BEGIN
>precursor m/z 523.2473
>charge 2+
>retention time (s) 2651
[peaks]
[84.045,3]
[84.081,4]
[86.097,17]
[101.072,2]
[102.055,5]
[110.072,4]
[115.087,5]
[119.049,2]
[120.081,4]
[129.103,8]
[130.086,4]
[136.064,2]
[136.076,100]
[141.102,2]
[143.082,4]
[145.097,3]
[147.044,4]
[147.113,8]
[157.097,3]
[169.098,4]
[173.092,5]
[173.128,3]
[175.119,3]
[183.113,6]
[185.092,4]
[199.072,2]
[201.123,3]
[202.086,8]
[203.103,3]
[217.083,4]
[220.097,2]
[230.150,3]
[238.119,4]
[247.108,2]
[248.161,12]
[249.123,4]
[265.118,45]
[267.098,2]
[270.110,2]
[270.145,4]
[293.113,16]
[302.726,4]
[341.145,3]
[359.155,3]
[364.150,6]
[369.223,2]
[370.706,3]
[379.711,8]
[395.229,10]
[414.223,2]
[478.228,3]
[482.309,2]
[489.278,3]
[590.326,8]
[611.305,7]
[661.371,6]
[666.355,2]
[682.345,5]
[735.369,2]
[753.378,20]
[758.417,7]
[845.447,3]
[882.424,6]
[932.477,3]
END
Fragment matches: 147.11 y1; 248.16 y2; 395.23 y3; 611.31 y5; 682.35 y6; 753.38 y7; 882.42 y8; 293.11 b2; 364.15 b3; 129.10 y1-18; 130.09 y1-17; 230.15 y2-18; 735.37 y7-18; 265.12 a2; 115.09 internal AA-28; 143.08 internal AA; 199.07 internal SE-18; 217.08 internal SE; 249.12 internal FT; 359.16 internal EAAS; 84.05 immonium E-18; 84.08 immonium K-17; 102.06 immonium E; 120.08 immonium F; 136.08 immonium Y
Peptide: YEAASEFTK [very strong]
Mods: none; Chemical formula: C47H68N10O17; Cleavages seen: 7 of 8; Protein: DUF148 domain-containing protein (CELE_K02B7.3, O45637); Residues: 77-85; Neutral mass: 1044.480 Da; Residues whose order the peaks leave open: S5-E6
Probable second peptide in the scan: LSSPATLNSR (2+), giving 175.12 y1; 201.12 b2; 489.28 y4; 590.33 y5; 758.42 y7; 845.45 y8; 932.48 y9

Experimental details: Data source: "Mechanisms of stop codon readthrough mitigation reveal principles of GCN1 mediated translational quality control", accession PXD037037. Species listed for the study: Caenorhabditis elegans and Homo sapiens. Digestion protease: trypsin. Which instrument and fragmentation? Q Exactive HF and HCD.